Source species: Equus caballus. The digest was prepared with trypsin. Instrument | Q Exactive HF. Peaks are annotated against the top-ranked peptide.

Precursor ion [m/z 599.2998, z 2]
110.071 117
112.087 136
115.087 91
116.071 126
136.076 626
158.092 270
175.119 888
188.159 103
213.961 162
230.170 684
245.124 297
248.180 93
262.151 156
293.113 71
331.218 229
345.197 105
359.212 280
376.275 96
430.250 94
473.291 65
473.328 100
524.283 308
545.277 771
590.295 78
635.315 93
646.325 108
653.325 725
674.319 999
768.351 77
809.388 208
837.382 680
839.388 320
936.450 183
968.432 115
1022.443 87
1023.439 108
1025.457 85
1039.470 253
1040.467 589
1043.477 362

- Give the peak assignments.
  175.119 y1 +R; 262.151 y2 +S; 524.283 y4 +YV; 653.325 y5 +E; 768.351 y6 +D; 839.388 y7 +A; 359.212 b1 +[TMT6plex]-E; 430.250 b2 +A; 545.277 b3 +D; 674.319 b4 +E; 837.382 b5 +Y; 936.450 b6 +V; 158.092 y1-NH3; 245.124 y2-NH3; 635.315 y5-H2O; 331.218 a1; 646.325 a4; 809.388 a5; 590.295 precursor-H2O 2+; 293.113 int. EY; 112.087 imm R-NH3; 136.076 imm Y; 230.170 tag ion

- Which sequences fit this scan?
  [TMT6plex]-EADEYVSR [0.99]